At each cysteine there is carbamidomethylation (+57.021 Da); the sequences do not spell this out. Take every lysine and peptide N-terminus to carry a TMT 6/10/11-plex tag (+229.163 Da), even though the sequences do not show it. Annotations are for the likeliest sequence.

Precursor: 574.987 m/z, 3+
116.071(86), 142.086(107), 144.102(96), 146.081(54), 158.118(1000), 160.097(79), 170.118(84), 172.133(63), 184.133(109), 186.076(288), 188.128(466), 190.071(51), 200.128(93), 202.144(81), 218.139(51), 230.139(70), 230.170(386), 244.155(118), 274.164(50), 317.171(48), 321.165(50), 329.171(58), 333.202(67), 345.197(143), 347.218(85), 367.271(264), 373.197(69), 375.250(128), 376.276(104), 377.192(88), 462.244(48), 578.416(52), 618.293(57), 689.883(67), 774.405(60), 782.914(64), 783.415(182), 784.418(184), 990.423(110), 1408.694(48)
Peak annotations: whole tag at 230.170, y2^2 at 367.271, b1 at 345.197, b7 at 990.423, y1 at 376.276, y8^2 at 689.883, b4 at 618.293
Possible peptides:
1. N(+0.98)GSEEQDKK, 55%
Observed mass: 1721.939 Da

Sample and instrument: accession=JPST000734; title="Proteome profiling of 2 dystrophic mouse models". The sample was prepared from Mus musculus. Conditions of this sample: strain: C57BL/6 background; material: tibialis anterior muscle; health: mixed: healthy and Duchenne muscular dystrophy models; time: 16 weeks of age; multiplexed genotypes: wild type, mdx, mdx52 (3 mice each); fraction: IEF fraction 35. Peptides were produced with trypsin as the protease. Acquired on Q Exactive with HCD.